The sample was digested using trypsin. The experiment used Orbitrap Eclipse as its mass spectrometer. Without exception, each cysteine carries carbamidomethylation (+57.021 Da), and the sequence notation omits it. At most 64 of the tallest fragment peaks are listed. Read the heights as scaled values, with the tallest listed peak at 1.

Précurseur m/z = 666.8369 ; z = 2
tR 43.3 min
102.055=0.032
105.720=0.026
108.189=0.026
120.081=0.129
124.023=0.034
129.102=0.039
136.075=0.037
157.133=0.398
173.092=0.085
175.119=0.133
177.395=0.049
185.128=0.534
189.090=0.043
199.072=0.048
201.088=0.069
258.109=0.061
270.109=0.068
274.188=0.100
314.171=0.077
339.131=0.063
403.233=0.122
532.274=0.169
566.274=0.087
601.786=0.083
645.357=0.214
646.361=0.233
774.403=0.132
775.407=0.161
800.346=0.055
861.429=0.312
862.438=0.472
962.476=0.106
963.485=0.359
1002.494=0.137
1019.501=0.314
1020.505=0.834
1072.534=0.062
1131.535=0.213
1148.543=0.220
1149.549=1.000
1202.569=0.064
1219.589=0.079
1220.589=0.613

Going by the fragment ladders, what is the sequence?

The precursor's neutral mass is 1331.659 Da, given m/z 666.8369 and charge 2+.

y series from the C-terminal end, starting value H2O + H+ (19.018):
y1 175.119: +156.101 = R
y2 274.188: +99.069 = V
y3 403.233: +129.045 = E
y4 532.274: +129.041 = E
y5 645.357: +113.083 = L/I
y6 774.403: +129.046 = E
y7 861.429: +87.026 = S
y8 962.476: +101.047 = T
y9 1019.501: +57.025 = G
y10 1148.543: +129.042 = E
y11 1219.589: +71.046 = A
How far from the last y ion to MH+? 113.08 = L/I

Start at 1.007 (a proton) and follow the b series from the N-terminus:
b2 185.128: +184.121 = perhaps A + L/I (order unknown)
b3 314.171: +129.043 = E

It matches IAEGTSELEEVR, which is 1331.657 Da by calculation. Note that the steps do not separate L from I.

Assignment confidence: 99%
Matched peaks:
mz,ion
175.119,y1 +R
274.188,y2 +V
403.233,y3 +E
532.274,y4 +E
645.357,y5 +L
774.403,y6 +E
861.429,y7 +S
962.476,y8 +T
1019.501,y9 +G
1148.543,y10 +E
1219.589,y11 +A
185.128,b2 +IA
314.171,b3 +E
1202.569,y11-NH3
601.786,y11-NH3^2
157.133,a2
173.092,AE-CO internal
201.088,AE internal
258.109,AEG internal
102.055,E immonium